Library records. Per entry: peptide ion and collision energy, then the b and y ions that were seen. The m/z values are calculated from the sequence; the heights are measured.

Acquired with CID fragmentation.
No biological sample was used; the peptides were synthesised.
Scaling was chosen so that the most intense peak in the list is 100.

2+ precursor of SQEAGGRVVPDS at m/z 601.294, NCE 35
216.098	1	b2
318.130	49	y3
345.140	1	b3
416.178	1	b4
417.198	3	y4
442.733	2	b9^2
491.259	3	b10^2
548.773	4	b11^2
686.322	1	b7
785.390	4	b8
786.410	7	y8
857.448	3	y9
884.458	100	b9
986.490	5	y10

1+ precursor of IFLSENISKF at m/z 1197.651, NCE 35
374.244	4	b3
381.213	11	y3
461.276	5	b4
494.297	16	y4
590.318	10	b5
608.340	44	y5
704.361	68	b6
737.383	19	y6
817.445	100	b7
824.415	33	y7
904.477	32	b8
937.499	31	y8
1032.572	84	b9
1084.567	7	y9

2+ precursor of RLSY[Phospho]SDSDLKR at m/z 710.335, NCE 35
270.192	9	b2
303.214	4	y2
309.682	1	y5^2
344.147	1	b5^2
357.224	24	b3
367.196	3	y6^2
401.660	2	b6^2
416.298	99	y3
445.176	2	b7^2
502.690	6	b8^2
531.325	10	y4
532.226	2	y8^2
559.232	5	b9^2
575.742	5	y9^2
600.254	16	b4
618.357	100	y5
623.279	19	b10^2
632.284	12	y10^2
687.286	17	b5
733.384	6	y6
802.313	92	b6
820.416	5	y7
889.345	12	b7
1004.372	92	b8
1063.446	25	y8
1117.456	13	b9
1150.478	21	y9
1245.551	46	b10
1263.562	7	y10

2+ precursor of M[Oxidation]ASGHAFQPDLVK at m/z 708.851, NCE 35
219.080	4	b2
246.181	5	y2
306.112	2	b3
359.265	23	y3
363.133	1	b4
423.740	5	y7^2
472.208	8	b9^2
474.292	3	y4
500.192	15	b5
527.788	12	y9^2
529.722	15	b10^2
556.298	8	y10^2
571.229	88	b6
586.264	22	b11^2
599.814	29	y11^2
635.798	9	b12^2
699.404	55	y6
718.298	10	b7
846.356	100	b8
917.509	45	y8
1054.568	13	y9
1058.436	26	b10
1111.589	15	y10
1171.520	16	b11
1198.621	10	y11
1269.659	2	y12
1270.589	24	b12

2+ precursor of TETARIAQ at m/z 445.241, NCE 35
147.076	13	y1
218.114	6	y2
231.098	46	b2
330.195	2	y6^2
331.198	4	y3
332.145	6	b3
372.206	3	b7^2
394.717	2	y7^2
403.182	2	b4
487.299	5	y4
558.336	12	y5
559.283	8	b5
659.383	100	y6
672.367	11	b6
743.405	34	b7